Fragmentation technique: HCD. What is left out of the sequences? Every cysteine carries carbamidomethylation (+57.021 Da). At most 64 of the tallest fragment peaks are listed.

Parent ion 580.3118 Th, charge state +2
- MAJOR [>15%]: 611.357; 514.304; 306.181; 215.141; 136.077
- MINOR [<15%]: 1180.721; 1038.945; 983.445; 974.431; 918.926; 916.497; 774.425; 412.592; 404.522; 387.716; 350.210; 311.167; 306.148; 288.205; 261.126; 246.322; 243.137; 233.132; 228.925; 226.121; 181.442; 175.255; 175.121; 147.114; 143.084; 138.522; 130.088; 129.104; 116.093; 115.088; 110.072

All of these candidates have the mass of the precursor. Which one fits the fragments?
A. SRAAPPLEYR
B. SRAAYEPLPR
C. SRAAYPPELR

Pick C, SRAAYPPELR. Matches among the b and y ions: 4 for A, 6 for B and 8 for C.

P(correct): 0.90
Ions assigned: 175.12 [y1 +R], 288.21 [y2 +L], 514.30 [y4 +PE], 611.36 [y5 +P], 306.18 [y5^2], 774.43 [y6 +Y], 387.72 [y6^2], 916.50 [y8 +AA], 115.09 [int(AA-28)], 143.08 [int(AA)], 215.14 [int(EL-28)], 233.13 [int(YP-28)], 243.14 [int(EL)], 261.13 [int(YP)], 306.15 [int(AAY)], 136.08 [immonium Y]